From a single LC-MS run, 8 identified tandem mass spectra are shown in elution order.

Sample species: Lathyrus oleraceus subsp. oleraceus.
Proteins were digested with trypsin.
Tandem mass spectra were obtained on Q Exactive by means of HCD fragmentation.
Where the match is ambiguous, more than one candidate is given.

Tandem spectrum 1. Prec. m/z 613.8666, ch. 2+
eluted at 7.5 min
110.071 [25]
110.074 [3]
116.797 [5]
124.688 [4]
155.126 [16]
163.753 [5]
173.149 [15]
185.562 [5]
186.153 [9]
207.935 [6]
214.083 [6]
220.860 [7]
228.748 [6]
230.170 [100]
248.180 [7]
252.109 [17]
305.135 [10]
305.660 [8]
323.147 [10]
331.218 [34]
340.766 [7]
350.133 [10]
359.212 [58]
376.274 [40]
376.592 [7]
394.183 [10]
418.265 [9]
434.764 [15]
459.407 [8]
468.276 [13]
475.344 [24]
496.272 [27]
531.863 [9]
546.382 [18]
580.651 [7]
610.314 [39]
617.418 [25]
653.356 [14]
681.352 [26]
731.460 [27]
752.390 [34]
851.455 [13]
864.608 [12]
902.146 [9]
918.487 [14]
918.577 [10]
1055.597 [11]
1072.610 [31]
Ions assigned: y1 +K[TMT6plex] = 376.274 | y2 +V = 475.344 | y3 +A = 546.382 | y4 +A = 617.418 | y5 +N = 731.460 | y6++ +H = 434.764 | b1 +[TMT6plex]-E = 359.212 | b2 +H = 496.272 | b3 +N = 610.314 | b4 +A = 681.352 | b5 +A = 752.390 | b6 +V = 851.455 | a1 = 331.218 | a2 = 468.276 | a4 = 653.356 | HN internal = 252.109 | HNA internal = 323.147 | HNAA internal = 394.183 | Imm-H = 110.071 | whole tag = 230.170
Putative IDs:
- [TMT6plex]-EHNAAVK[TMT6plex] - secure, 99%

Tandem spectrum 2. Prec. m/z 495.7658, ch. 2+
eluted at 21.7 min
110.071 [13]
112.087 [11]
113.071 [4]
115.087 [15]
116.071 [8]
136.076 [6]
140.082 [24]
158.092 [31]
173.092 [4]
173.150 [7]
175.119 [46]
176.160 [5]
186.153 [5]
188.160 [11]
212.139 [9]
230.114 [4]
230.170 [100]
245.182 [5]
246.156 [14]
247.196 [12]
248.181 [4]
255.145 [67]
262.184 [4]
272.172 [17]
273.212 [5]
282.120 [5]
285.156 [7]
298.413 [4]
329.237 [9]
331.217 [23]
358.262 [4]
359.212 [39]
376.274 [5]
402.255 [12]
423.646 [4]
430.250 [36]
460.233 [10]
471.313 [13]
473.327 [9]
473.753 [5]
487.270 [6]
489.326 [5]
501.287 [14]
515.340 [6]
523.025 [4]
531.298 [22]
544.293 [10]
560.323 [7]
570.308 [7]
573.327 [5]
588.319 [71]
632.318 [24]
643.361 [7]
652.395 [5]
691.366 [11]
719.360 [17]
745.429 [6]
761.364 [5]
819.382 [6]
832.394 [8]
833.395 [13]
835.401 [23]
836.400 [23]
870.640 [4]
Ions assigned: y1 +R = 175.119 | y2 +P = 272.172 | y4 +GM = 460.233 | y6 +AT = 632.318 | b1 +[TMT6plex]-E = 359.212 | b2 +A = 430.250 | b3 +T = 531.298 | b4 +G = 588.319 | b5 +M = 719.360 | y1-NH3 = 158.092 | y2-NH3 = 255.145 | b4-H2O = 570.308 | a1 = 331.217 | a2 = 402.255 | a4 = 560.323 | a5 = 691.366 | AT internal = 173.092 | ATG internal = 230.114 | Imm-R-NH3 = 112.087 | whole tag = 230.170
Putative IDs:
- [TMT6plex]-EATGMPR - secure, 98%

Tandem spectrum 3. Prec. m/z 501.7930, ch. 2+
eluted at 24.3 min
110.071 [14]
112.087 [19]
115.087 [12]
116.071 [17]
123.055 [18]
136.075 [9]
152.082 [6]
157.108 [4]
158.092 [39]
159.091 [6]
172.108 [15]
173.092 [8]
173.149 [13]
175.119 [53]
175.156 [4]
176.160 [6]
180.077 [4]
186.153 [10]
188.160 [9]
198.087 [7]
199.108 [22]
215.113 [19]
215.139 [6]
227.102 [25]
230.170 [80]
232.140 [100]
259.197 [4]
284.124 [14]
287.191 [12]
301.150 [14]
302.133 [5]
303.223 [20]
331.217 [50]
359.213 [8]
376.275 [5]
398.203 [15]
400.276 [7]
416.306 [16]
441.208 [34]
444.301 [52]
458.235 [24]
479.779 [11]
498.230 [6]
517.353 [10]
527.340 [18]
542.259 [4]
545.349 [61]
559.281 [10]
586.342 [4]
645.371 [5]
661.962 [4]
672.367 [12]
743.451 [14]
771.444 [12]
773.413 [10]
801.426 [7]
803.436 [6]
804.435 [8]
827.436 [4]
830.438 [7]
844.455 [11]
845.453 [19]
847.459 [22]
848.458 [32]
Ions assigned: y1 +R = 175.119 | y2 +G = 232.140 | y4 +PE = 458.235 | y5 +T = 559.281 | y6 +I = 672.367 | b1 +[TMT6plex]-T = 331.217 | b2 +I = 444.301 | b3 +T = 545.349 | b5 +PE = 771.444 | y1-H2O = 157.108 | y1-NH3 = 158.092 | y2-NH3 = 215.113 | y4-NH3 = 441.208 | y5-NH3 = 542.259 | b3-H2O = 527.340 | a1 = 303.223 | a2 = 416.306 | a3 = 517.353 | a5 = 743.451 | TP internal = 199.108 | IT internal = 215.139 | PE internal = 227.102 | PEG internal = 284.124 | Imm-R-NH3 = 112.087 | whole tag = 230.170
Putative IDs:
- [TMT6plex]-TITPEGR - probable, 95%

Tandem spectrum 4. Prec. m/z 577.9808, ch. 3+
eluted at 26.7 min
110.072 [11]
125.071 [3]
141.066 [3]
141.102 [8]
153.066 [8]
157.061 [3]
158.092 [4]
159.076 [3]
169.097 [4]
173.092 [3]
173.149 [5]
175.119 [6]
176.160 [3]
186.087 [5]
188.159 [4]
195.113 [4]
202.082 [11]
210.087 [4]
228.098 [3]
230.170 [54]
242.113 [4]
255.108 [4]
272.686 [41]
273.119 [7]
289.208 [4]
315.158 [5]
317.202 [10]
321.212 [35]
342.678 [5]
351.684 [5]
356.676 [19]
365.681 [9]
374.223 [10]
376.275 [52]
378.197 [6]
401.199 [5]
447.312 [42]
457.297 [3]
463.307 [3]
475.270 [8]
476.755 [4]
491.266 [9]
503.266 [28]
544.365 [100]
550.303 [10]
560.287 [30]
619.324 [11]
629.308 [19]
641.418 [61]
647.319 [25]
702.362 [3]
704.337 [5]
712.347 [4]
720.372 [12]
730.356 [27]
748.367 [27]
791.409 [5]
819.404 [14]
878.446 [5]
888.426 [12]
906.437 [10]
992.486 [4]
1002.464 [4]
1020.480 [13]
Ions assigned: y1 +K[TMT6plex] = 376.275 | y2 +A = 447.312 | y3 +P = 544.365 | y3++ = 272.686 | y4 +P = 641.418 | y4++ = 321.212 | b1 +[TMT6plex]-S = 317.202 | b2 +G = 374.223 | b3 +E = 503.266 | b4 +G = 560.287 | b5 +S = 647.319 | b6 +T = 748.367 | b7 +A = 819.404 | b8 +S = 906.437 | b9 +N = 1020.480 | b5-H2O = 629.308 | b6-H2O = 730.356 | b8-H2O = 888.426 | b9-H2O = 1002.464 | a1 = 289.208 | a3 = 475.270 | a5 = 619.324 | a6 = 720.372 | a7 = 791.409 | a8 = 878.446 | a9 = 992.486 | AS-H2O internal = 141.066 | AP-CO internal = 141.102 | NA-CO internal = 158.092 | AS internal = 159.076 | AP internal = 169.097 | TA internal = 173.092 | NA internal = 186.087 | PP internal = 195.113 | SN internal = 202.082 | ASN-H2O internal = 255.108 | ASN internal = 273.119 | whole tag = 230.170
Putative IDs:
- [TMT6plex]-SGEGSTASNAPPAK[TMT6plex] - secure, 99%

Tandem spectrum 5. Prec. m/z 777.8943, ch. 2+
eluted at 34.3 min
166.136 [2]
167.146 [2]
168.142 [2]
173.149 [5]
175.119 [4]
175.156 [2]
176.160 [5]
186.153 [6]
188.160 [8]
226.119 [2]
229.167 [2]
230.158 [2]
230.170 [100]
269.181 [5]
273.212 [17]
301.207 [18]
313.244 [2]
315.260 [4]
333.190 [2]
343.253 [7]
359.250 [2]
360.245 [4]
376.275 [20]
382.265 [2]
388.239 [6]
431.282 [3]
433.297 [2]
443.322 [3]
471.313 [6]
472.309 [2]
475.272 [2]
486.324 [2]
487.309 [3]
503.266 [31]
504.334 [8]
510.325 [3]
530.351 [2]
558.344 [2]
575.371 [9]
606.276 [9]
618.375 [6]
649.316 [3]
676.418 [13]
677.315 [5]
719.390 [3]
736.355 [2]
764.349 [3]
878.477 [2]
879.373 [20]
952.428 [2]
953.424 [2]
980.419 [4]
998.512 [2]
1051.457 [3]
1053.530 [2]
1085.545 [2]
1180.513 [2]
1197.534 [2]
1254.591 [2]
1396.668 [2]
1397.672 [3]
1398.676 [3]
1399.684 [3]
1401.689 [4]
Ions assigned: y1 +K[TMT6plex] = 376.275 | y2 +Q = 504.334 | y3 +A = 575.371 | y4 +T = 676.418 | y6 +SD = 878.477 | y10 = 1254.591 | b1 +[TMT6plex]-A = 301.207 | b2 +S = 388.239 | b3 +D = 503.266 | b4 +C = 606.276 | b5 +A = 677.315 | b6 +S = 764.349 | b7 +D = 879.373 | b8 +T = 980.419 | b9 +A = 1051.457 | y1-NH3 = 359.250 | y2-H2O = 486.324 | y2-NH3 = 487.309 | y3-NH3 = 558.344 | a1 = 273.212 | a2 = 360.245 | a3 = 475.272 | a5 = 649.316 | a6 = 736.355 | a8 = 952.428 | whole tag = 230.170 | a8 iso1 = 953.424
Putative IDs:
- [TMT6plex]-ASDCASDTAQK[TMT6plex] - secure, 99%

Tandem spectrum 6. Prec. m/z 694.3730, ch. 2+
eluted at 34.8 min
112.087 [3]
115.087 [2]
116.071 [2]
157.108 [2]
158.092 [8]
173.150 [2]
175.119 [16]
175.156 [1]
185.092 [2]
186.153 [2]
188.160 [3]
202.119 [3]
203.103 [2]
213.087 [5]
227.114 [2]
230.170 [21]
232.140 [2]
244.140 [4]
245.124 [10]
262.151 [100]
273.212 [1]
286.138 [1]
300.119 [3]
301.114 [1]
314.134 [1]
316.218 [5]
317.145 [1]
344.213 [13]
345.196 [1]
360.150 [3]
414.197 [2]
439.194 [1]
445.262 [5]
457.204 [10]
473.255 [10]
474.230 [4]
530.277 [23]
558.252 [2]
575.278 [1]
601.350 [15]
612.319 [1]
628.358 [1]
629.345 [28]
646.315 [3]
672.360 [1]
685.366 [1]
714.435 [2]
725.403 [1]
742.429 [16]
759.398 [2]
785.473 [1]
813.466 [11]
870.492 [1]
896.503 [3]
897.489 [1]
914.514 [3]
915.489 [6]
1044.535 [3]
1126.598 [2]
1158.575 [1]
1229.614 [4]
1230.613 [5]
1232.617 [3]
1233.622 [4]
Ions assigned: y1 +R = 175.119 | y2 +S = 262.151 | y4 +PD = 474.230 | y5 +T = 575.278 | y6 +A = 646.315 | y7 +L = 759.398 | y9 +GV = 915.489 | y10 +E = 1044.535 | b1 +[TMT6plex]-N = 344.213 | b2 +E = 473.255 | b3 +G = 530.277 | b4 +V = 629.345 | b5 +L = 742.429 | b6 +A = 813.466 | b7 +T = 914.514 | b9 +PD = 1126.598 | y1-H2O = 157.108 | y1-NH3 = 158.092 | y2-H2O = 244.140 | y2-NH3 = 245.124 | y3-NH3 = 360.150 | y4-NH3 = 457.204 | y5-NH3 = 558.252 | b4-NH3 = 612.319 | b5-NH3 = 725.403 | b7-H2O = 896.503 | b7-NH3 = 897.489 | a1 = 316.218 | a2 = 445.262 | a4 = 601.350 | a5 = 714.435 | a6 = 785.473 | precursor-H2O++ = 685.366 | PD-CO internal = 185.092 | PD internal = 213.087 | EGV internal = 286.138 | PDS internal = 300.119 | TPD internal = 314.134 | Imm-R-NH3 = 112.087 | whole tag = 230.170
Putative IDs:
- [TMT6plex]-NEGVLATPDSR - secure, 99%

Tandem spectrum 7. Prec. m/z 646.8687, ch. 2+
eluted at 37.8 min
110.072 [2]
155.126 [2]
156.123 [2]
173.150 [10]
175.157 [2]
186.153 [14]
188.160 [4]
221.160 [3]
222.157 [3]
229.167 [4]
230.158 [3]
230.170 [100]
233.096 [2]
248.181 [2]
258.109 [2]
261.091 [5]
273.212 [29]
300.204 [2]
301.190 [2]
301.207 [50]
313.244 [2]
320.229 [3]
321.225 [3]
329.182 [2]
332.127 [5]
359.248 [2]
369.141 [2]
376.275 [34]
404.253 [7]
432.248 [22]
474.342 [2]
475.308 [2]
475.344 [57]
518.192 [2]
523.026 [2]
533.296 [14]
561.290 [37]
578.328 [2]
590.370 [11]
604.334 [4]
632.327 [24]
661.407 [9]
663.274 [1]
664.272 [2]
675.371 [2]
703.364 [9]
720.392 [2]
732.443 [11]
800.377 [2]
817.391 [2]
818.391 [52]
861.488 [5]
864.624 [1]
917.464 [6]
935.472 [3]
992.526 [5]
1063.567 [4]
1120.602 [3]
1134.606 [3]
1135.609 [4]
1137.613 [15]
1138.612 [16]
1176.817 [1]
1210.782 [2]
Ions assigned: y1 +K[TMT6plex] = 376.275 | y2 +V = 475.344 | y3 +D = 590.370 | y4 +A = 661.407 | y5 +A = 732.443 | y6 +E = 861.488 | y7 +M = 992.526 | b1 +[TMT6plex]-A = 301.207 | b2 +M = 432.248 | b3 +E = 561.290 | b4 +A = 632.327 | b5 +A = 703.364 | b6 +D = 818.391 | b7 +V = 917.464 | y1-NH3 = 359.248 | b6-H2O = 800.377 | a1 = 273.212 | a2 = 404.253 | a3 = 533.296 | a4 = 604.334 | a5 = 675.371 | ME-CO internal = 233.096 | AAD internal = 258.109 | ME internal = 261.091 | MEA internal = 332.127 | whole tag = 230.170
Putative IDs:
- [TMT6plex]-AMEAADVK[TMT6plex] - secure, 99%

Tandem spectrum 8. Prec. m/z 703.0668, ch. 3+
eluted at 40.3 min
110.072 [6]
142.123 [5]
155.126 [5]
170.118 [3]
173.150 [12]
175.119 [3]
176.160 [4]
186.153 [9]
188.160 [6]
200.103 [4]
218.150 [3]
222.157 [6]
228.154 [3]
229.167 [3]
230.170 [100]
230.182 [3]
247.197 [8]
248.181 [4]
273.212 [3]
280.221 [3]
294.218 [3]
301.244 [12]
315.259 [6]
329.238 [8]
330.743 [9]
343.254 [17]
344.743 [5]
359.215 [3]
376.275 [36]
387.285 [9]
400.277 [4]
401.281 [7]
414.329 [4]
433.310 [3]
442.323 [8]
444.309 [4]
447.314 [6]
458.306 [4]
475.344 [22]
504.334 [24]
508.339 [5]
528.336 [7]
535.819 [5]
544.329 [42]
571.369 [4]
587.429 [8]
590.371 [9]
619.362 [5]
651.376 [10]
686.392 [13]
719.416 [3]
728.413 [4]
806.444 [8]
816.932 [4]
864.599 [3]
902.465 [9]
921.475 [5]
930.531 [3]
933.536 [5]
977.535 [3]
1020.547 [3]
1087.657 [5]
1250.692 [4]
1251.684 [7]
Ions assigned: y1 +K[TMT6plex] = 376.275 | y2 +V = 475.344 | y3 +D = 590.371 | y4 +E = 719.416 | y5 +S = 806.444 | y6 +D = 921.475 | y7 +V = 1020.547 | b1 +[TMT6plex]-K[TMT6plex] = 587.429 | b1++ = 294.218 | b2++ +T = 344.743 | b3++ +L = 401.281 | b4++ +N = 458.306 | b6 +GD = 1087.657 | b6++ = 544.329 | b8++ +VD = 651.376 | b11++ +SED = 816.932 | b6-NH3++ = 535.819 | whole tag = 230.170
Putative IDs:
- [TMT6plex]-K[TMT6plex]TLNGDVDSEDVK[TMT6plex] - secure, 99%